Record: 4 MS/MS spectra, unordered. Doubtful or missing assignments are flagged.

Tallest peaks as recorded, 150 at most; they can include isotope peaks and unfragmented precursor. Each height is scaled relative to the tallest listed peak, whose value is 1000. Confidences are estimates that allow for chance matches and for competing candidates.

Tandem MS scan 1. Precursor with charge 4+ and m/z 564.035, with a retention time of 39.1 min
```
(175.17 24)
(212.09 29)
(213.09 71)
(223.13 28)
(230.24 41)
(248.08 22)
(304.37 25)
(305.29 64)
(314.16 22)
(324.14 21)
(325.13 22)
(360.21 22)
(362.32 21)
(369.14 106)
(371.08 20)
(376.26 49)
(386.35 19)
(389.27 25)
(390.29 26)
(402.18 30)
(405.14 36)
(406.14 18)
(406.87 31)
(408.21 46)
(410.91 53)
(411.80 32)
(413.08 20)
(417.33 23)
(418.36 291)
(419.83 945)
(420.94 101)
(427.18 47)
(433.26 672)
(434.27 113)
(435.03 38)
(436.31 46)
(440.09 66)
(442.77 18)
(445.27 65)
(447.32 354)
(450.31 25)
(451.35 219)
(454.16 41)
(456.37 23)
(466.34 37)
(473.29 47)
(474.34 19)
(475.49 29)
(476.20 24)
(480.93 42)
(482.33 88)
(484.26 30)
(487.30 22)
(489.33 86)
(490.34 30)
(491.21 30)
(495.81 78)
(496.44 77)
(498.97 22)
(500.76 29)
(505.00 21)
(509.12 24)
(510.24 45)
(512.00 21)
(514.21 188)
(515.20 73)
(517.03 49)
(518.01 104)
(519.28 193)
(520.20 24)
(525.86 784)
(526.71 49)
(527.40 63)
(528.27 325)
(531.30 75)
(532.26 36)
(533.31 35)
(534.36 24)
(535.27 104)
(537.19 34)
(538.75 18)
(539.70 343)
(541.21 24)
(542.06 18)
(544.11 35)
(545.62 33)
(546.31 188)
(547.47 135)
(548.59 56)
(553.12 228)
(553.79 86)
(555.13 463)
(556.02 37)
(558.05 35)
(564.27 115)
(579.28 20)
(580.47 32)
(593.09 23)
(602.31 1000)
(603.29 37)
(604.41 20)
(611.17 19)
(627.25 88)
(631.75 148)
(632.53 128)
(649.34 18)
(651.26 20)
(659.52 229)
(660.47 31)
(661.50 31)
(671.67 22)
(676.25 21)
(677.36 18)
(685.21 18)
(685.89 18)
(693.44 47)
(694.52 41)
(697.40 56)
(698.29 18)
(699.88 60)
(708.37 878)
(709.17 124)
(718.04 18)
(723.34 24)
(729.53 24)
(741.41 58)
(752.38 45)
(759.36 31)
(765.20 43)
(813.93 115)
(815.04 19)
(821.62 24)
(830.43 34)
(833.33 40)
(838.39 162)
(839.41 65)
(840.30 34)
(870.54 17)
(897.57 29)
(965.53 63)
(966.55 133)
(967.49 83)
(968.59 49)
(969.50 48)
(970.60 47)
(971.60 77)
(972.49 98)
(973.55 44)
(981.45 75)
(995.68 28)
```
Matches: {"[TMTpro]-SK[TMTpro]S[Phospho]PDPDPNLSHDR": "90%", "[TMTpro]-S[Phospho]K[TMTpro]SPDPDPNLSHDR": "10%"}
These differ only in where the modification sits.
Matched intensity: 41%; Neutral mass: 2252.111 Da
Annotated peaks, assuming the first: 175.17 -> y(1), 419.83 -> y(7)^2+, 427.18 -> y(3), 447.32 -> b(3)-H3PO4^2+, 514.21 -> y(4), 515.20 -> y(4) isotope, 525.86 -> y(9)^2+, 539.70 -> precursor-H3PO4^4+, 553.79 -> b(5)-H3PO4^2+, 602.31 -> b(5)^2+ or b(6)-H3PO4^2+, 627.25 -> y(5), 631.75 -> y(11)^2+, 659.52 -> b(7)-H3PO4^2+, 708.37 -> b(7)^2+, 741.41 -> y(6), 813.93 -> b(9)^2+, 838.39 -> y(7), 839.41 -> y(7) isotope

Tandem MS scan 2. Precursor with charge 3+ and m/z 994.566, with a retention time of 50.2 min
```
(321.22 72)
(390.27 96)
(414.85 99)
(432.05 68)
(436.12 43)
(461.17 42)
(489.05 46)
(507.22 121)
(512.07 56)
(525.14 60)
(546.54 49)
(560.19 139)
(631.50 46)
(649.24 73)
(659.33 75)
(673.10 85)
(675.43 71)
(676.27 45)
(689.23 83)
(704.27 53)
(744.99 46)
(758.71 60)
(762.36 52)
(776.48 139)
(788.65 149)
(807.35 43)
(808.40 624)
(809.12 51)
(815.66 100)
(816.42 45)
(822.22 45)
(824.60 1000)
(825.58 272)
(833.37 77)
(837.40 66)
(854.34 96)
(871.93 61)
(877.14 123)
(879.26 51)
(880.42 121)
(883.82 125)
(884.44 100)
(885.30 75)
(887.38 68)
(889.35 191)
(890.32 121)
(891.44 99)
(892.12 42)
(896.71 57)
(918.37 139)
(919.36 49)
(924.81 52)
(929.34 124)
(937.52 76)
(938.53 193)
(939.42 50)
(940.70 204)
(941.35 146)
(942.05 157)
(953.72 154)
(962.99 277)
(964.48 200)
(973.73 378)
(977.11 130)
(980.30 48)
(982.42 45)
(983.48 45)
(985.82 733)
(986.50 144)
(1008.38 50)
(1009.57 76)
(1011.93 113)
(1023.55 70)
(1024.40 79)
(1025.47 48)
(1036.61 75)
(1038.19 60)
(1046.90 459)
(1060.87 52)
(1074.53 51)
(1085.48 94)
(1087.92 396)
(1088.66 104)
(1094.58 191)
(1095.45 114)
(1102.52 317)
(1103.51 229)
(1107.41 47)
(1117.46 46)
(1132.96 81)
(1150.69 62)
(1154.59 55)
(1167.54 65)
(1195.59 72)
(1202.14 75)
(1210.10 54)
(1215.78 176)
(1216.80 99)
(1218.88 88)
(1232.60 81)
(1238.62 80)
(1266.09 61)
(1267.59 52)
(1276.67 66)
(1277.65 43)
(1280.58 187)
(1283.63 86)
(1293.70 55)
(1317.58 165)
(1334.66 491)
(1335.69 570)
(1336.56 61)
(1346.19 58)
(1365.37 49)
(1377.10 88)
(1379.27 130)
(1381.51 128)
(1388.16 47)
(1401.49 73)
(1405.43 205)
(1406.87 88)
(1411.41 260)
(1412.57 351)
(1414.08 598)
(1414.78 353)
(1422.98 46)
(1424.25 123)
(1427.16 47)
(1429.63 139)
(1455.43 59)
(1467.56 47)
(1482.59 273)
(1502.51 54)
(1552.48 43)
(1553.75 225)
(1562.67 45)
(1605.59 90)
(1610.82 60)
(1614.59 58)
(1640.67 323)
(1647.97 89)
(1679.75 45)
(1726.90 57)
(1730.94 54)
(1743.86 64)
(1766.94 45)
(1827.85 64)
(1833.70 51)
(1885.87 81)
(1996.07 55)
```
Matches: {"K[TMTpro]LETNPDIK[TMTpro]PSNVEPMEK[TMTpro]": "90%", "[TMTpro]-KLETNPDIK[TMTpro]PSNVEPMEK[TMTpro]": "10%"}
These differ only in where the modification sits.
Matched intensity: 30%; Neutral mass: 2980.676 Da
Annotated peaks, assuming the first: 546.54 -> b(2), 675.43 -> b(3), 776.48 -> b(4), 808.40 -> y(4), 815.66 -> b(9)-H2O^2+, 824.60 -> b(9)^2+, 883.82 -> y(10)^2+, 937.52 -> y(5), 940.70 -> y(11)^2+, 964.48 -> b(12)-H2O^2+, 973.73 -> b(12)^2+, 1036.61 -> y(6), 1046.90 -> y(13)^2+, 1085.48 -> b(7)-NH3, 1087.92 -> b(14)^2+, 1094.58 -> y(14)-H2O^2+, 1102.52 -> b(7), 1150.69 -> y(7), 1215.78 -> b(8), 1216.80 -> b(8) isotope, 1218.88 -> y(16)^2+, 1317.58 -> y(9)-NH3, 1334.66 -> y(9), 1647.97 -> b(9), 1766.94 -> y(10)

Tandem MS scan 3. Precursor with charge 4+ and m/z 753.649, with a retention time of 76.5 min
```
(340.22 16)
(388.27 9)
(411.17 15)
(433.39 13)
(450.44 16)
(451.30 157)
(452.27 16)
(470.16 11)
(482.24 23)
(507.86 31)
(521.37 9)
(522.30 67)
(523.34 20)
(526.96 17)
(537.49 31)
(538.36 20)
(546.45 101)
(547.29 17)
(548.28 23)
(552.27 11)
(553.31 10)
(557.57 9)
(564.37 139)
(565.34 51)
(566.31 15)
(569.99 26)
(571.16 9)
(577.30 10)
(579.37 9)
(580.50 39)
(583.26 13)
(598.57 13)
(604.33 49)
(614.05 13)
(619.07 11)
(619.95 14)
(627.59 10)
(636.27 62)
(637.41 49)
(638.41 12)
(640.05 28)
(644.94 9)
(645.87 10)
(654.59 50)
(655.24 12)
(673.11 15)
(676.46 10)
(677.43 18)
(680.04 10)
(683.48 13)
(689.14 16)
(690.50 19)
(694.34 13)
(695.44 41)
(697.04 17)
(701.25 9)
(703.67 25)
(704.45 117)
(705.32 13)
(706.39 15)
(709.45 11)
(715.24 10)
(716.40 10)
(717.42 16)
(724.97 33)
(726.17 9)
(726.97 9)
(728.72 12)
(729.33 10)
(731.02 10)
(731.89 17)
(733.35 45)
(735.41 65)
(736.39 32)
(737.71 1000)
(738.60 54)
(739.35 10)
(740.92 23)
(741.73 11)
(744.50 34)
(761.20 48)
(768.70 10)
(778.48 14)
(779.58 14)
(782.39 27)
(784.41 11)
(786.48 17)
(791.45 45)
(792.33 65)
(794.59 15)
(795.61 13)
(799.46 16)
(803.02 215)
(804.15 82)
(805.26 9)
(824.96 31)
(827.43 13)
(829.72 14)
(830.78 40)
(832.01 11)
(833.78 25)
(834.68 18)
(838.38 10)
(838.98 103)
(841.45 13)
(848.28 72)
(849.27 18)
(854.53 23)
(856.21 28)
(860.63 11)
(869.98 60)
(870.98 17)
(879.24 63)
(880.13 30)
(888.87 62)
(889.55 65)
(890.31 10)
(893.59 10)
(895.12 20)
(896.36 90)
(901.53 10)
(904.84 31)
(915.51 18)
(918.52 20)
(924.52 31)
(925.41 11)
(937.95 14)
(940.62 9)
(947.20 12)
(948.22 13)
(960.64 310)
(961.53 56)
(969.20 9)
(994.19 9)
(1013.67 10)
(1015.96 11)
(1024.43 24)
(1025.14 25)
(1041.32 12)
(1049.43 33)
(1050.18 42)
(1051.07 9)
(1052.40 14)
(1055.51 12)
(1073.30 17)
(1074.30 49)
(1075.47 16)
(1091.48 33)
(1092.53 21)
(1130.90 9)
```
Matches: {"[TMTpro]-AK[TMTpro]EVLEEISC[Methylthio]YPENNDAK[TMTpro] isolated at M+1": "98%"}
Matched intensity: 16%; Neutral mass: 3010.567 Da (M+1 peak)
Annotated peaks: 451.30 -> y(1), 452.27 -> y(1) isotope, 522.30 -> y(2), 523.34 -> y(2) isotope, 546.45 -> y(7)^2+, 704.45 -> b(7)^2+, 960.64 -> b(11)^2+, 1091.48 -> y(7), 1092.53 -> y(7) isotope

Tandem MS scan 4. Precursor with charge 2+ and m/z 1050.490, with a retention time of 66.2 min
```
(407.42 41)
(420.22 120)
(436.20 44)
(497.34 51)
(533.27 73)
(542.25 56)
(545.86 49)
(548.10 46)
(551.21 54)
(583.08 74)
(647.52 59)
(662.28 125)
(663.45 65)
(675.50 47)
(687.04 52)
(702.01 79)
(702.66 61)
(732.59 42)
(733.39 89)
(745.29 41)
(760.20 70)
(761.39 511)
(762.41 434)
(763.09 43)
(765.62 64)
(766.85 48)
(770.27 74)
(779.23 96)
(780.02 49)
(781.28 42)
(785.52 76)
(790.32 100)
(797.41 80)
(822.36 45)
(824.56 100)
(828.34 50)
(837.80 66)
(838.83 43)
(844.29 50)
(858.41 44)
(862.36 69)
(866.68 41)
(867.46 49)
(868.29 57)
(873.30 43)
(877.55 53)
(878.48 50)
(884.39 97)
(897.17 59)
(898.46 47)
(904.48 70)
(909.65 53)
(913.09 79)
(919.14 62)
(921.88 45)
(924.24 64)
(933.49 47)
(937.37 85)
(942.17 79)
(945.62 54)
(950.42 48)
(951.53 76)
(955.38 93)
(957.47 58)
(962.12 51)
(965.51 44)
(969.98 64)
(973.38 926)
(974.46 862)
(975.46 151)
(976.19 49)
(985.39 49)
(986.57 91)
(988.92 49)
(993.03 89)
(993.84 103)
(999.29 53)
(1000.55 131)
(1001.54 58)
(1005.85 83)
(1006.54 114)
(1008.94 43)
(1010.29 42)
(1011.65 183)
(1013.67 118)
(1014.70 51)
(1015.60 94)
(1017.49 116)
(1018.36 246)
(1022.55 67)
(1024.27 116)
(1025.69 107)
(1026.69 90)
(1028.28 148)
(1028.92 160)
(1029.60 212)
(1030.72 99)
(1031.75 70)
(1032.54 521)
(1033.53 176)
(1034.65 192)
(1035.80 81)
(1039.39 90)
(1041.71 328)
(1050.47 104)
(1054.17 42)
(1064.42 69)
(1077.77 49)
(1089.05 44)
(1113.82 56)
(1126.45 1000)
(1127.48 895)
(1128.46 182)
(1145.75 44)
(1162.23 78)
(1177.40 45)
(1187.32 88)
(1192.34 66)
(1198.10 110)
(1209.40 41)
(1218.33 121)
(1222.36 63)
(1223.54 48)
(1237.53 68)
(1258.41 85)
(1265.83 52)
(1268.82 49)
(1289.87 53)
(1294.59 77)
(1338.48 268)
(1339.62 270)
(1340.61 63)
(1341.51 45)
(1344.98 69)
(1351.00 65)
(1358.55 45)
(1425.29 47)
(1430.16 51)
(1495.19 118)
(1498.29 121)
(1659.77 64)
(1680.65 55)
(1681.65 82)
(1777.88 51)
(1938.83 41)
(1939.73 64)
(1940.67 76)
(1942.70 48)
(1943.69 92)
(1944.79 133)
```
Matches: {"[TMTpro]-DLEVTC[Methylthio]DPDSGGSQGLR isolated at M+1": "50%", "[TMTpro]-DLEVTC[Methylthio]DPDSGGSQ[Deamidated]GLR": "45%"}
Either deamidation, or the instrument picked a heavier isotope.
Neutral mass: 2098.965 Da (M+1 peak)
Annotated peaks, assuming the first: 420.22 -> b(1), 533.27 -> b(2), 542.25 -> y(5)-H2O, 662.28 -> b(3), 663.45 -> b(3) isotope, 733.39 -> a(4), 761.39 -> b(4) or y(8), 858.41 -> y(9)-H2O, 862.36 -> b(5), 955.38 -> y(10)-H2O, 973.38 -> y(10), 1126.45 -> b(7), 1127.48 -> b(7) isotope, 1223.54 -> b(8), 1237.53 -> y(12), 1338.48 -> y(13), 1339.62 -> y(13) isotope

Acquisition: Organism: Homo sapiens. The study used BioID proximity labelling to identify proteins near the receptor tyrosine kinase ALK in neuroblastoma cells. Cells expressing inducible ALK-BirA* fusions were stimulated with ALKAL ligands with or without the ALK inhibitor lorlatinib. Biotinylated proteins were pulled down and quantified by TMT multiplexing. The sample: strain: neuroblastoma cell line expressing inducible ALK-BirA*; material: cells; extract: streptavidin pull-down of biotinylated proteins. The peptides result from digestion with trypsin. MS2 spectra: CID, acquired on Orbitrap Fusion Lumos. The fragment scans are low resolution (about ±0.5 m/z).